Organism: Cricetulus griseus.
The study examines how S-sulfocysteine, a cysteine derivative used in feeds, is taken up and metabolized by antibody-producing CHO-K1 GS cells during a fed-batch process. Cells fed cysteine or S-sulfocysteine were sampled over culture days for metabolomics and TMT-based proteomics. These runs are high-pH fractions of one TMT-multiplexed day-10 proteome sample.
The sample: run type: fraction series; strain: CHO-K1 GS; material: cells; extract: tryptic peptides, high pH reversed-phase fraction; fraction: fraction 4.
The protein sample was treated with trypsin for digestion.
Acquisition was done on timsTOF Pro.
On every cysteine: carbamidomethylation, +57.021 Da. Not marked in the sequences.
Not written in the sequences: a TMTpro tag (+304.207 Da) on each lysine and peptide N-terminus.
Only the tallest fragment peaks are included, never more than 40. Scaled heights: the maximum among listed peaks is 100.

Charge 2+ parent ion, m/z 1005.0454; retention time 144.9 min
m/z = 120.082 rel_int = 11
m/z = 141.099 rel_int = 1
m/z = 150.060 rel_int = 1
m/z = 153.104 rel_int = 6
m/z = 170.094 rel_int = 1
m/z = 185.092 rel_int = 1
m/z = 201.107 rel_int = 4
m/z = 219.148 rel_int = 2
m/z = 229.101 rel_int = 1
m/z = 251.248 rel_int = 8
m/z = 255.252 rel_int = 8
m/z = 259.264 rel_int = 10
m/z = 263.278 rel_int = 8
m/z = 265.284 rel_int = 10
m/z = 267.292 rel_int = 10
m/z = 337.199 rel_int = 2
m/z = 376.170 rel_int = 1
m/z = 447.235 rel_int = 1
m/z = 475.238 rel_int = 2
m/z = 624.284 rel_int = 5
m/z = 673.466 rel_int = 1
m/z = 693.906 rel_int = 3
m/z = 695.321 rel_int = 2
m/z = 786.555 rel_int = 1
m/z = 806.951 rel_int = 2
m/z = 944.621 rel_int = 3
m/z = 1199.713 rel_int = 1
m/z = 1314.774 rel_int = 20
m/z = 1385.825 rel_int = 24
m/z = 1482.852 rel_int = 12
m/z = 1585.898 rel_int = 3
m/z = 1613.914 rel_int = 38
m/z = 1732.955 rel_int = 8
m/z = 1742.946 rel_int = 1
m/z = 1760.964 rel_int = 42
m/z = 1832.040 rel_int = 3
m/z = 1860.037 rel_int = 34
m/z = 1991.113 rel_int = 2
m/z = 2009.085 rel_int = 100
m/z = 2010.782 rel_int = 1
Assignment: RVIISAPSADAPMFVM - 70%; alternatively RVILSAPSADAPMFVM - 25%
Mass alone cannot separate the I and L versions.
What each peak is under the best match: y1 (150.060) | y5 (624.284) | y6 (695.321) | b3 (673.466) | b4 (786.555) | b6 (944.621) | b10 (1314.774) | b11 (1385.825) | b12 (1482.852) | b13 (1613.914) | b14 (1760.964) | b15 (1860.037) | b14-H2O (1742.946) | a13 (1585.898) | a15 (1832.040) | precursor (2009.085) | int PS (185.092) | int PM-CO (201.107) | int PM (229.101) | int PMF (376.170) | int PMFV (475.238) | immonium F (120.082)